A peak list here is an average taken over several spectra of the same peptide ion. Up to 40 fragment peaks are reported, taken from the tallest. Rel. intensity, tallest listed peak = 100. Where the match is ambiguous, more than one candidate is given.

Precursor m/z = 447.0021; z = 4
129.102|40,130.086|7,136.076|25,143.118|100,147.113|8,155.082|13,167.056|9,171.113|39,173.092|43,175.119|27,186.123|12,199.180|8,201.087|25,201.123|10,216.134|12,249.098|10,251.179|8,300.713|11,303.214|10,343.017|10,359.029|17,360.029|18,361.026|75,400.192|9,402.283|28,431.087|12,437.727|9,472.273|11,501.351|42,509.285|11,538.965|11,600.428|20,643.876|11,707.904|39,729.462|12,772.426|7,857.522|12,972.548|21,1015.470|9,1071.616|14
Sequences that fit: {"AVAEGASKVDGAEVVVKR": "99%"}
Modified residues: none; Elemental formula: C76H133N23O26; Cleavages seen: 13 of 17; From protein: NAD(P)H dehydrogenase (quinone) (wrbA, P0A8G6); Location: 21-38; Order not fixed by the main ion series: A1-V2, G5-A6, S7-K8, G11-A12
Peak annotations: 143.12 a2 | 171.11 b2 | 173.09 internal-AE-CO | 175.12 y1 | 201.09 internal-AE | 216.13 internal-SK | 251.18 y4(2+) | 300.71 y5(2+) | 303.21 y2 | 402.28 y3 | 472.27 y14(3+) | 501.35 y4 | 538.97 y16(3+) | 643.88 y12(2+) | 707.90 y14(2+) | 729.46 y6 | 772.43 y15(2+) | 857.52 y8 | 972.55 y9 | 1071.62 y10

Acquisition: Biological source: Escherichia coli. MS2 fragmentation method: HCD.